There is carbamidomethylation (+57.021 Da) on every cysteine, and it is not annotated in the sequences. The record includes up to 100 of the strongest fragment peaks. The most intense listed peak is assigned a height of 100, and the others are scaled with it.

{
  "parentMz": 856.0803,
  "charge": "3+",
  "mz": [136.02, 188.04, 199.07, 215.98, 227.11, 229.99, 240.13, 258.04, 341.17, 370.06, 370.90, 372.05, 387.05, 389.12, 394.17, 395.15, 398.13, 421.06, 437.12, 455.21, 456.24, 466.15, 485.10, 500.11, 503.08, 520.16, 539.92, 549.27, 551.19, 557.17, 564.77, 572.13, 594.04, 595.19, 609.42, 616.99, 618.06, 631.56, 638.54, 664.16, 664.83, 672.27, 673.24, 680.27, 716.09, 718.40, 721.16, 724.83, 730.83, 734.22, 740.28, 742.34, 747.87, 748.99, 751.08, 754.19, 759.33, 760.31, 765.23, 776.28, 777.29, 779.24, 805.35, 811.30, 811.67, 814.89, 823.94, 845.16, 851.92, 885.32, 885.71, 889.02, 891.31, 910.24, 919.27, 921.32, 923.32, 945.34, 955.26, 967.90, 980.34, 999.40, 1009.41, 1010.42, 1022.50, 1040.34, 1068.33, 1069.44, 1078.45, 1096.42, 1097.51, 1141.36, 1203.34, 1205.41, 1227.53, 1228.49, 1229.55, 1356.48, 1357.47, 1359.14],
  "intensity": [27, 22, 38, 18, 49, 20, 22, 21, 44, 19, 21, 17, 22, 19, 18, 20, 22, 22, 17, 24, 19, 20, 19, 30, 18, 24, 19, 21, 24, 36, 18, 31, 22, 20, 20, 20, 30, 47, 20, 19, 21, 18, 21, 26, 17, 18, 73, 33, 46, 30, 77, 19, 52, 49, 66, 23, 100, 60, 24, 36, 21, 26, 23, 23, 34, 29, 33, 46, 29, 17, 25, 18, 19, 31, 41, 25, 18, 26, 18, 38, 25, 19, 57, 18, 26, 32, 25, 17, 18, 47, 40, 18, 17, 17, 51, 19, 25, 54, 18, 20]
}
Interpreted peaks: Imm-Y (136.02), a2 (188.04), b2 (215.98), b4-NH3 (370.06), b4 (387.05), y3 (395.15), b5 (500.11), y14²⁺ (811.30), y16²⁺ (921.32), y8 (955.26), y9 (1068.33), y9 iso1 (1069.44), y10 (1205.41)
Matches:
* NTGNLLIGYSVTQHLDGECVTM(+15.99)K, high, 90%
Modified residues: oxidation on M22
Share of listed intensity explained: 10%
Backbone bonds with an ion: 9 of 22
Source protein: Polysaccharide pyruvyl transferase domain-containing protein (Tery_3237, Q10ZH2)
Protein positions: 31-53
Precursor neutral mass: 2565.219 Da
Order not fixed by the main ion series: N1-T2, G3-N4, G8-Y9, S10-Q13, D16-V20, T21-K23

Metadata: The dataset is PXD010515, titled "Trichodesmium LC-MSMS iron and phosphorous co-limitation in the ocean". The origin of the sample is Trichodesmium erythraeum IMS101. Experimental condition: strain: IMS101. Proteins were subjected to digestion with trypsin. Instrument for these spectra: Orbitrap Fusion. Fragment masses are of low resolution, good to about 0.5 m/z.